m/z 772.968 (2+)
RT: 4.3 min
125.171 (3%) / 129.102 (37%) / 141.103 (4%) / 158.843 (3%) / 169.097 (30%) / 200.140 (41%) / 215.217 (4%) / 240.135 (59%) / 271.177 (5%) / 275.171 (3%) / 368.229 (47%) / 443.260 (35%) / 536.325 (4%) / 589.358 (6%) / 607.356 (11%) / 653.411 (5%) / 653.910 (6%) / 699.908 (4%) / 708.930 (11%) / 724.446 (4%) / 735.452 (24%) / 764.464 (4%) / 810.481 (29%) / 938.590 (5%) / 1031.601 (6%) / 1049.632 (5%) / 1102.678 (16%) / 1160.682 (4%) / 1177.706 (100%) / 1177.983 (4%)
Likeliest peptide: PAAKPAAKPAAKPAQK
Conf.: 99%
Modifications: none | Matched intensity: 93% | Cleavages seen: 10 of 15 | Protein match: Large ribosomal subunit protein uL23 N-terminal domain-containing protein (100119686, A0A7M7M2D1) | Position in protein: 64-79 | Measured neutral mass: 1543.921 Da | Order taken from the database: P5-A6, P9-K12, P13-A14
Peak annotations: 275.171 -> y2 | 443.260 -> y4 | 810.481 -> y8 | 938.590 -> y9 | 1177.706 -> y12 | 589.358 -> y12(2+) | 653.411 -> y13(2+) | 724.446 -> y15(2+) | 169.097 -> b2 | 240.135 -> b3 | 368.229 -> b4 | 536.325 -> b6 | 607.356 -> b7 | 735.452 -> b8 | 1102.678 -> b12 | 699.908 -> b15(2+) | 129.102 -> y1-18 | 1160.682 -> y12-17 | 141.103 -> a2 | 764.464 -> p-17(2+) | 200.140 -> int(AK) | 271.177 -> int(AAK) | 653.910 -> y13(2+)+i

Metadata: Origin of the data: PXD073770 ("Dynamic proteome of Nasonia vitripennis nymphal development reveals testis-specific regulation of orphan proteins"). In terms of species, the sample is from Nasonia vitripennis. Proteins were proteolysed with trypsin. MS instrument: Q Exactive HF.